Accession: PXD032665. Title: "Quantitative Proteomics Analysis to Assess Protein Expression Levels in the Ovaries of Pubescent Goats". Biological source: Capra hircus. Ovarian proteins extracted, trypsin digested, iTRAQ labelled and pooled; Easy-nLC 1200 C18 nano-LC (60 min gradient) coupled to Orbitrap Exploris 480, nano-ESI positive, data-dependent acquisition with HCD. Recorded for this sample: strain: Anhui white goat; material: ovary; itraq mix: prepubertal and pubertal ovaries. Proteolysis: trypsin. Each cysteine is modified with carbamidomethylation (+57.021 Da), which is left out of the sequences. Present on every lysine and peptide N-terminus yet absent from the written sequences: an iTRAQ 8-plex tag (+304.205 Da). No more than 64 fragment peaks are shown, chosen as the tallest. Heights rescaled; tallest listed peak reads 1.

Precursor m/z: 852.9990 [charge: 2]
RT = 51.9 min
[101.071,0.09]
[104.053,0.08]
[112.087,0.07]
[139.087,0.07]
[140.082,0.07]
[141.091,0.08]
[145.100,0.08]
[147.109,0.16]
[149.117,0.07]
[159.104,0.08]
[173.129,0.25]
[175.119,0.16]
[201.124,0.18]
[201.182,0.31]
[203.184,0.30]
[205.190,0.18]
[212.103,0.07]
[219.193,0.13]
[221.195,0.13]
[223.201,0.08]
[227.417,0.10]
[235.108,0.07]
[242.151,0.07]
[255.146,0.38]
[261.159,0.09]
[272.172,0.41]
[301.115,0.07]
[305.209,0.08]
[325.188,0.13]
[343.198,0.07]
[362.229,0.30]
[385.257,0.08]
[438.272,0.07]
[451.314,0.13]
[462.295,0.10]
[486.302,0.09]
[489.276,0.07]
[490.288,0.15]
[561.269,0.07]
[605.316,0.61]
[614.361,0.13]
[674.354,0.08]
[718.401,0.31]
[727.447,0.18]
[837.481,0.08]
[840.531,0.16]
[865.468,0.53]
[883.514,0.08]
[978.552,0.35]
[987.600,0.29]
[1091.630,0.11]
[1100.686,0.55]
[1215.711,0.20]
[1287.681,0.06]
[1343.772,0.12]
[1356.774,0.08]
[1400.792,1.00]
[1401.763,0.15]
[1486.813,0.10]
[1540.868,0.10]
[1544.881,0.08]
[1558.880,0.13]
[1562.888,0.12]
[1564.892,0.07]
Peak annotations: imm Q = 101.071, imm R-NH3 = 112.087, y1 = 175.119, int(IQ) = 242.151, y2-NH3 = 255.146, int(IF) = 261.159, y2 = 272.172, int(IQT-H2O) = 325.188, int(IQT) = 343.198, b1 = 362.229, y3 = 385.257, a2 = 462.295, y4 = 486.302, b2 = 490.288, b3 = 605.316, y5 = 614.361, b4 = 718.401, y6 = 727.447, a5 = 837.481, y7 = 840.531, b5 = 865.468, b6 = 978.552, y8 = 987.600, b7 = 1091.630, y9 = 1100.686, y10 = 1215.711, y11 = 1343.772
Rank 1: GQDIFIIQTIPR
Estimated probability: 0.99
Modified residues: only the fixed ones; Formula: C71[13C]7H129N20[15N]O21; Theoretical neutral mass: 1703.9877 Da; Precursor mass error: -2.5 ppm; Observed mass: 1703.983 Da; Residues the ladder does not order: none